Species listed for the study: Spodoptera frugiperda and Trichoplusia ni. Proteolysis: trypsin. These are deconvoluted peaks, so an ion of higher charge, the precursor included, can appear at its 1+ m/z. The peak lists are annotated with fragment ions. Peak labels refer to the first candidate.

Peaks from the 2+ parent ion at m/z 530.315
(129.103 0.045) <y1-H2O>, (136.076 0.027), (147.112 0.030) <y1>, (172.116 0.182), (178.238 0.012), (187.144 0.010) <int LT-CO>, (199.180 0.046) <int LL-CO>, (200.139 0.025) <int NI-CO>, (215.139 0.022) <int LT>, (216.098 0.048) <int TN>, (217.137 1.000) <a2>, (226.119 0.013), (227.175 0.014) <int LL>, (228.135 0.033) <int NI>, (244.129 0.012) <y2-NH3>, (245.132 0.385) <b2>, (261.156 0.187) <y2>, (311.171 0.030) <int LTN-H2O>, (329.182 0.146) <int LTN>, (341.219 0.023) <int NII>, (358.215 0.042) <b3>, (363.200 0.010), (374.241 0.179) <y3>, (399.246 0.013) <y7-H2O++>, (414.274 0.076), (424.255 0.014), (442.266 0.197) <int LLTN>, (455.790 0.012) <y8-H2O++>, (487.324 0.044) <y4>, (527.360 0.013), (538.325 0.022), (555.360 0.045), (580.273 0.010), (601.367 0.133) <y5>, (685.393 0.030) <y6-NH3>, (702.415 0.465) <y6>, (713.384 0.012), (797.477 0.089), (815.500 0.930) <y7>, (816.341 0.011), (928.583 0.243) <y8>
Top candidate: MLLTNIINK (99%)
Modified residues: none
Monoisotopic mass: 1058.6158 Da
Bonds covered: 8 of 8
Order not fixed by the main ion series: none